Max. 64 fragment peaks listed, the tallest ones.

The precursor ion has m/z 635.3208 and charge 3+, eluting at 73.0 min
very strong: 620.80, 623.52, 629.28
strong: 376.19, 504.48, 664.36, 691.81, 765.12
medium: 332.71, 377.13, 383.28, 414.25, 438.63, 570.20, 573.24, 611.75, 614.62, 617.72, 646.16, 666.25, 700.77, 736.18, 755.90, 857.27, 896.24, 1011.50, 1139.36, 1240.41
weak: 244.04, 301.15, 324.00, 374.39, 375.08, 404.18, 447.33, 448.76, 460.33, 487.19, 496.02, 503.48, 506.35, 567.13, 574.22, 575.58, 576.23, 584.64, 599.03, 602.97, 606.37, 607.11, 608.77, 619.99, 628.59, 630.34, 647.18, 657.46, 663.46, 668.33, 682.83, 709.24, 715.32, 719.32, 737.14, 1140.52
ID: (tmt)-MVIYC(cam)DQTC(cam)QK(tmt)
How sure: confident, 99%
Mods: a TMT 6/10/11-plex tag on the N-terminus, carbamidomethylation on C5, carbamidomethylation on C9 and a TMT 6/10/11-plex tag on K11 | Theoretical neutral mass: 1902.9408 Da | Intensity explained: 73% | Species: Mus musculus | Observed mass: 1902.941 Da | Residues whose order the peaks leave open: M1-V2
Peaks accounted for: 376.19 = y1, 664.36 = y3, 332.71 = y3++, 383.28 = y4++, 447.33 = y5++, 584.64 = y7++, 666.25 = y8++, 460.33 = b2, 573.24 = b3, 736.18 = b4, 896.24 = b5, 448.76 = b5++, 1011.50 = b6, 506.35 = b6++, 1139.36 = b7, 570.20 = b7++, 1240.41 = b8, 620.80 = b8++, 700.77 = b9++, 487.19 = y2-NH3, 646.16 = y3-H2O, 611.75 = b8-H2O++, 691.81 = b9-H2O++, 755.90 = b10-H2O++, 504.48 = y6++ or y2, 765.12 = y4 or b10++, 629.28 = parent-H2O+++, 377.13 = y1 isotope, 574.22 = b3 isotope, 737.14 = b4 isotope, 1140.52 = b7 isotope

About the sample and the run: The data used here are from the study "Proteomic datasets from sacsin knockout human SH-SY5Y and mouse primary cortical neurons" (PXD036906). The sample was sourced from Mus musculus. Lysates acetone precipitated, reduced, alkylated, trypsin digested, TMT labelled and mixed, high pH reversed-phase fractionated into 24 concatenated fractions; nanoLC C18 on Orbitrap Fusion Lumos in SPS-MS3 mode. The proteins underwent trypsin digestion. The technique used to fragment the peptides was CID. Fragment m/z values are accurate only to about 0.5.